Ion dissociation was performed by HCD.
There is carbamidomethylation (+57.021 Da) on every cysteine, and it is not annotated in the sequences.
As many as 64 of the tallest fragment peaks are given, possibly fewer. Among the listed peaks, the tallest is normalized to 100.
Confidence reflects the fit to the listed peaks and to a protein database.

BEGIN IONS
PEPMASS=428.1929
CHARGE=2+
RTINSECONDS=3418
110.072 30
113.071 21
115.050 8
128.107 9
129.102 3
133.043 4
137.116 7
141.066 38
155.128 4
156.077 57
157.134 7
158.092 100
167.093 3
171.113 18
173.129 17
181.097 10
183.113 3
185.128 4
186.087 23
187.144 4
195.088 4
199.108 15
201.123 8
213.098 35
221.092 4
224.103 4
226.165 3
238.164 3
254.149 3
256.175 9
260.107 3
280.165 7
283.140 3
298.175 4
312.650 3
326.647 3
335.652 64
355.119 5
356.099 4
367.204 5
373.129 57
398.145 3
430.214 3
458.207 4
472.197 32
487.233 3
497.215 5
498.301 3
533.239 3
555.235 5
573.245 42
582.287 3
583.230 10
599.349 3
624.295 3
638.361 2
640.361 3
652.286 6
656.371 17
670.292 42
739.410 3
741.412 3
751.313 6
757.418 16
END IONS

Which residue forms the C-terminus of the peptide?
Histidine, i.e. H.

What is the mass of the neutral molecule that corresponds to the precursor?
Result 854.371 Da; calc: (m/z − 1.00728) × 2.

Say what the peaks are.
mz,ion
156.077,y1
213.098,y2
373.129,y3
472.197,y4
573.245,y5
670.292,y6
335.652,y6²⁺
186.087,b2
283.140,b3
195.088,y2-H2O
355.119,y3-H2O
555.235,y5-H2O
652.286,y6-H2O
326.647,y6-H2O²⁺
158.092,a2
171.113,PT-CO internal
173.129,TV-CO internal
181.097,PT-H2O internal
183.113,TV-H2O internal
199.108,PT internal
201.123,TV internal
260.107,VC internal
280.165,PTV-H2O internal
298.175,PTV internal
458.207,PTVC internal
110.072,immonium H
133.043,immonium C(cam)

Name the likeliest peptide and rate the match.
* NAPTVCGH - 99%

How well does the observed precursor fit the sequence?
The theoretical m/z is 428.1925, which gives an error of +0.9 ppm.

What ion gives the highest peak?
Ion: a2. m/z: 158.092. Corresponds to the first 2 residues (NA), charge 1+, minus CO.

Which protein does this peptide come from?
Coronin-1A (CORO1A, P31146), residues 73 to 80.

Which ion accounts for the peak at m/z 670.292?
The identity of the m/z 670.292 peak is y6: the last 6 residues (PTVCGH), charge 1+.